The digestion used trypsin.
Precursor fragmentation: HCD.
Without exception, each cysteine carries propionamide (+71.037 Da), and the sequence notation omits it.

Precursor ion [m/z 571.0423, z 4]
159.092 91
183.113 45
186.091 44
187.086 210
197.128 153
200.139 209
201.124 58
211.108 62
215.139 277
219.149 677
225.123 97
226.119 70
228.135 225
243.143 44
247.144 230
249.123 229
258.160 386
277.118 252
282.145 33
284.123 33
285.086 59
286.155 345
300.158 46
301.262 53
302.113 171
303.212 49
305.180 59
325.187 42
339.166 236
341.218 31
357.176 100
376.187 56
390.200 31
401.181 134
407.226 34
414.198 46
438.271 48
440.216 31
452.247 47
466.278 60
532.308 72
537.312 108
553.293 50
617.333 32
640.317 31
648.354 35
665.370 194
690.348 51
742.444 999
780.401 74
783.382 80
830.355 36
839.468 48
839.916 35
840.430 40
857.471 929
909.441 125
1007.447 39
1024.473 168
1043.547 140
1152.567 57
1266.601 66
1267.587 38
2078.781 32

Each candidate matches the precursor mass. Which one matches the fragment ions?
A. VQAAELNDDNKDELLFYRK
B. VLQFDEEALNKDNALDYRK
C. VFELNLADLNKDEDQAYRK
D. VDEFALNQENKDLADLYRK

C fits best.

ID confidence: 99%
What each peak is:
219.149,a2+
339.166,internal-ELN-H2O
247.144,b2+
665.370,y5+
1024.473,y8+
909.441,y7+
537.312,y4+
357.176,internal-ELN
783.382,y13++
780.401,y6+
1266.601,y10+
466.278,y3+
1152.567,y9+
376.187,b3+
690.348,y11++
303.212,y2+
414.198,internal-NLAD
300.158,internal-LAD
1007.447,y8-NH3+
839.916,y14++
648.354,y5-NH3+
341.218,internal-LNL
390.200,internal-FEL